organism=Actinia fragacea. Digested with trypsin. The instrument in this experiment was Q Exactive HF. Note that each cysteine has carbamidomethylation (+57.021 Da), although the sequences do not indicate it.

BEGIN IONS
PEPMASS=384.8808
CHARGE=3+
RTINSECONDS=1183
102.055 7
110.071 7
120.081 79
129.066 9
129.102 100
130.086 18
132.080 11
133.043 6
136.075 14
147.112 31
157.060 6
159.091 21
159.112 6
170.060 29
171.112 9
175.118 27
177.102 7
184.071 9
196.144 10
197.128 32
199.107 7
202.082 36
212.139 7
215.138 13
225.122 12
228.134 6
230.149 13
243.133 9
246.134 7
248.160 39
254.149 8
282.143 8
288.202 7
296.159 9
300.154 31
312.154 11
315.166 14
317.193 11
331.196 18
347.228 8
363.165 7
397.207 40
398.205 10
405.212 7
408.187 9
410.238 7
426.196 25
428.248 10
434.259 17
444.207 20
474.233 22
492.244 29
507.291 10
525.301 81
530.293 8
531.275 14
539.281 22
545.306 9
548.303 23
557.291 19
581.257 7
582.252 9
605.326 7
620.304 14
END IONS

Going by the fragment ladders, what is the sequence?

Precursor: m/z 384.8808; charge: 3+; neutral mass: 1151.621 Da.

For the y series, read from the C-terminus and start from water plus a proton (19.018):
y1 147.112: +128.094 = K
y2 248.160: +101.048 = T
y3 347.228: +99.068 = V
y4 434.259: +87.031 = S
y5 548.303: +114.044 = N
Subtract the last y ion from the whole peptide (MH+): 604.32 = a stretch of undetermined residues

b series from the N-terminal end, starting value H+ (1.007):
b? 405.212: +404.205 = a stretch of undetermined residues
b? 492.244: +87.032 = S
b? 605.326: +113.082 = L/I

These steps get as far as {404.205}SLNSVTK, leaving the gaps open. Any L could be I.

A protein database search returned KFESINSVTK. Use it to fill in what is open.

Gap 404.205 -> KFE (404.206)
Whole peptide: calculated 1151.619 Da, measured 1151.621.

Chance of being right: 99%
Peak identities: 147.11 [y1], 248.16 [y2], 347.23 [y3], 434.26 [y4], 548.30 [y5], 331.20 [y6^2+], 405.21 [b3], 492.24 [b4], 605.33 [b5], 129.10 [y1-H2O], 130.09 [y1-NH3], 230.15 [y2-H2O], 530.29 [y5-H2O], 531.28 [y5-NH3], 474.23 [b4-H2O], 315.17 [int. SIN], 444.21 [int. ESIN], 102.06 [immonium E], 120.08 [immonium F]